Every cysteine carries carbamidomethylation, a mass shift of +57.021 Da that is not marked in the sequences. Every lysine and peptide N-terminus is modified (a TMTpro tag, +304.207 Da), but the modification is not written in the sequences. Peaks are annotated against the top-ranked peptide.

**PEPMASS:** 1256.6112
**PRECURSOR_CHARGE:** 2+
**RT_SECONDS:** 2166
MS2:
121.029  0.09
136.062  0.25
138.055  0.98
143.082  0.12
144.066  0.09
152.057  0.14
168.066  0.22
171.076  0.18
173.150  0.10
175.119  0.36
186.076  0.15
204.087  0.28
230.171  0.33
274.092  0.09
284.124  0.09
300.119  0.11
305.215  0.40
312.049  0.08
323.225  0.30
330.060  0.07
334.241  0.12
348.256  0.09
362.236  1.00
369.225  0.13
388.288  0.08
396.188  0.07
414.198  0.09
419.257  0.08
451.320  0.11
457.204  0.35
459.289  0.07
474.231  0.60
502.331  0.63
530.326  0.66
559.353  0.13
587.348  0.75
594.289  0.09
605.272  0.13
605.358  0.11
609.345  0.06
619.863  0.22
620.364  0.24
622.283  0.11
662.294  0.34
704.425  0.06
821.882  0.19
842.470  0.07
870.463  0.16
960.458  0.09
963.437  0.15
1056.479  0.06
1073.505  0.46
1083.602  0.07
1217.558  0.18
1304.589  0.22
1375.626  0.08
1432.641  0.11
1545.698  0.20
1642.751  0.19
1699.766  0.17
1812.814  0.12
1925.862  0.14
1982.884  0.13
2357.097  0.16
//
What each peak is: y1 +R = 175.12; y4 +P[+15.9949]GE = 474.23; y5 +M = 605.27; y6 +G = 662.29; y9 +GLQ = 960.46; y10 +P[+15.9949] = 1073.51; y12 +GS = 1217.56; y13 +S = 1304.59; y14 +A = 1375.63; y15 +G = 1432.64; y16 +P[+15.9949] = 1545.70; y17 +P = 1642.75; y17++ = 821.88; y18 +G = 1699.77; y19 +P[+15.9949] = 1812.81; y20 +P[+15.9949] = 1925.86; y20++ = 963.44; y21 +G = 1982.88; b1 +G = 362.24; b2 +P = 459.29; b3 +A = 530.33; b4 +G = 587.35; b7 +P[+15.9949]P[+15.9949]G = 870.46; y4-NH3 = 457.20; y10-NH3 = 1056.48; a1 = 334.24; a3 = 502.33; a4 = 559.35; a7 = 842.47; int(GP[+15.9949]-CO) = 143.08; int(GP[+15.9949]) = 171.08; int(GP[+15.9949]P[+15.9949]) = 284.12; int(P[+15.9949]GE) = 300.12; tag ion = 305.22
First choice: GPAGP[+15.9949]P[+15.9949]GPP[+15.9949]GASGSP[+15.9949]GLQGMP[+15.9949]GER, 75%
Neutral mass: 2511.208 Da

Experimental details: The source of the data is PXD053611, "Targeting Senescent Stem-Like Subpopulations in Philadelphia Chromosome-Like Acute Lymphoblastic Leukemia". The material is from Mus musculus. Cleaved with trypsin. Instrument = Q Exactive HF; fragmentation = HCD.